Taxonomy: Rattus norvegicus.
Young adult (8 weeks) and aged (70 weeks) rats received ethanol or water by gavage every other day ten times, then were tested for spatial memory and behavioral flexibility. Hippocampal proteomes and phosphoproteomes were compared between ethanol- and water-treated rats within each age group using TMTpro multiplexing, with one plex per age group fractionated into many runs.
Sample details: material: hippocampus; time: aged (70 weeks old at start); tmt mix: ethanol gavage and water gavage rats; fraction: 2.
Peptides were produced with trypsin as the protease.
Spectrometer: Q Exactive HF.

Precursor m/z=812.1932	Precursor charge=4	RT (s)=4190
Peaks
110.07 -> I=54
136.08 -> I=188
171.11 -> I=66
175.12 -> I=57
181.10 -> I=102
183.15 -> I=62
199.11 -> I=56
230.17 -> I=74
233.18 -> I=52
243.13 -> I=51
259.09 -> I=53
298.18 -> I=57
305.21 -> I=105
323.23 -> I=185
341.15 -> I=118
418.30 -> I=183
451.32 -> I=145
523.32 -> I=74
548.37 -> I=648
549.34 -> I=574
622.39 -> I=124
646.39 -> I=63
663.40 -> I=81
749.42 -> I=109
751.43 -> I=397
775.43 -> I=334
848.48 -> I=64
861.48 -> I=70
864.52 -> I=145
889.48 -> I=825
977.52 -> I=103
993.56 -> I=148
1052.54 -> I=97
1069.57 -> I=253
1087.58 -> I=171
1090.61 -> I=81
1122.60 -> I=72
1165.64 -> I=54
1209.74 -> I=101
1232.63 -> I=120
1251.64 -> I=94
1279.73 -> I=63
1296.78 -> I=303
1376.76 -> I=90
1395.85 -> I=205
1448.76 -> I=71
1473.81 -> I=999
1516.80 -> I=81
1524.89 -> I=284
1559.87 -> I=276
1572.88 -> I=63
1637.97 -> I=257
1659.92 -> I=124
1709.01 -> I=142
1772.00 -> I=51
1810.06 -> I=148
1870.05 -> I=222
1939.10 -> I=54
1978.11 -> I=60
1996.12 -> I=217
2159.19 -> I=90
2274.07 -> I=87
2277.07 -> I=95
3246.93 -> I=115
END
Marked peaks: 451.32 (y1), 548.37 (y2), 663.40 (y3), 1209.74 (y5), 1296.78 (y6), 1395.85 (y7), 1524.89 (y8), 1637.97 (y9), 1709.01 (y10), 1810.06 (y11), 1939.10 (y12), 1996.12 (y13), 2159.19 (y14), 418.30 (b1), 549.34 (b2), 646.39 (b3), 775.43 (b4), 889.48 (b5), 1087.58 (b7), 1978.11 (y13-H2O), 1069.57 (b7-H2O), 1232.63 (b8-H2O), 861.48 (a5), 171.11 (int(PT-CO)), 181.10 (int(PT-H2O)), 199.11 (int(PT)), 243.13 (int(IE)), 341.15 (int(PEN)), 749.42 (int(SNK(+304.21)D)), 136.08 (imm. Y), 305.21 (tag ion)
Suggested sequence: (+304.21)-LMPENPTYGETAIEVSNK(+304.21)DPK(+304.21) (prob. 99%)
Calculated monoisotopic mass: 3244.7471 Da
Bonds covered: 18 of 20
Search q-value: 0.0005
Order not fixed by the main ion series: P6-T7, N17-K18